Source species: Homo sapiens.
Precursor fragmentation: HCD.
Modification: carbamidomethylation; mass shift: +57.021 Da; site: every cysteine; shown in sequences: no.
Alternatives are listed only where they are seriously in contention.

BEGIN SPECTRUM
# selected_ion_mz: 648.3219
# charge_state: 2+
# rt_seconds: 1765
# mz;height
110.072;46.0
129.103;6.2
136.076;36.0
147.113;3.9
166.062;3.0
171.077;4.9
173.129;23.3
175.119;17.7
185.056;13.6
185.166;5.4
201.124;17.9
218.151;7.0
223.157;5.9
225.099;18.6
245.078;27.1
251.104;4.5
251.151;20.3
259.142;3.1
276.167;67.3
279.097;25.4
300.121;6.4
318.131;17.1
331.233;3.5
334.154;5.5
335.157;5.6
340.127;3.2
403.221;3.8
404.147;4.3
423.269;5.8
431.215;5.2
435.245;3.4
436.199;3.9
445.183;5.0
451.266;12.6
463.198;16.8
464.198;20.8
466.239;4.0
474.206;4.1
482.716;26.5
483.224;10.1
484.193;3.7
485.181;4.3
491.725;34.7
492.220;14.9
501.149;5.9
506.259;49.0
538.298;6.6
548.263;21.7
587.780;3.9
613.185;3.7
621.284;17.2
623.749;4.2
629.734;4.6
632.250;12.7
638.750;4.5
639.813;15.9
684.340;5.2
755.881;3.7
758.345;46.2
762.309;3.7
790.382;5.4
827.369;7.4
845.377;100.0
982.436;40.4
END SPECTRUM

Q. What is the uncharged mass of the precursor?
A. 1294.629 Da, obtained as 2 × (m/z − 1.00728).

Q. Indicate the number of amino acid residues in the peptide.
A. Number of residues: 11.

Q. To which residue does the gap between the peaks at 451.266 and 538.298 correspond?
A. That is a gap of 87.032, so it matches serine (S) (residue mass 87.032).

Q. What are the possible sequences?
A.
- SLLHSHDTETR - 99%

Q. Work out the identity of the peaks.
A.
845.377: y_7+
276.167: y_2+
506.259: y_4+
758.345: y_6+
110.072: imm H
982.436: y_8+
491.725: y_8++
482.716: y_8-H2O++
173.129: a_2+
548.263: y_9++
251.151: int LH
225.099: int HS
201.124: b_2+
175.119: y_1+
621.284: y_5+
639.813: prec-NH3++
451.266: b_4+
827.369: y_7-H2O+
538.298: b_5+
223.157: int LH-CO
423.269: a_4+
790.382: b_7+
340.127: int SHD
259.142: y_2-NH3+

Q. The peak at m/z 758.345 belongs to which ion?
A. Peak at m/z 758.345, assigned y_6+: the last 6 residues (HDTETR), charge 1+.

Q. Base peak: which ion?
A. Identity of m/z 845.377: y_7+ - the last 7 residues (SHDTETR), charge 1+.

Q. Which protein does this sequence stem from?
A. Guanine nucleotide-exchange factor SEC12 (PREB, Q9HCU5), residues 60 to 70.